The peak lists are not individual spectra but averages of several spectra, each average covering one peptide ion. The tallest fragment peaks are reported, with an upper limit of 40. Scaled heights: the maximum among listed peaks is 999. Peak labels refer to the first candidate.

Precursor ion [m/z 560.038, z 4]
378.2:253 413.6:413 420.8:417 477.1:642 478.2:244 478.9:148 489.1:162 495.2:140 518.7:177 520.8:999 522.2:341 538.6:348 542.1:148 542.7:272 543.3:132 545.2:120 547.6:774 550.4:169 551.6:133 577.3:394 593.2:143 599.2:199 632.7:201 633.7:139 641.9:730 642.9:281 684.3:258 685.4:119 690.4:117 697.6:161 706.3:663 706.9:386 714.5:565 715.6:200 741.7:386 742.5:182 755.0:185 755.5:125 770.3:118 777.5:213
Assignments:
420.8: y8^2+
520.8: y10^2+
577.3: y11^2+
641.9: y12^2+
706.3: y13^2+
741.7: y14^2+
777.5: y15^2+
684.3: b6
755.5: b7
378.2: b7^2+
542.7: b10^2+
599.2: b11^2+
685.4: b6 M+1
Likeliest peptide: HQSFALAAEELSLSPSAVSHR - 90%
Calculated monoisotopic mass: 2236.1236 Da
Backbone bonds with an ion: 7 of 20
Species: Escherichia coli

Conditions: The sample was taken from Escherichia coli. Fragmentation type: CID. Fragments were measured at unit resolution, so match them within 0.5 m/z.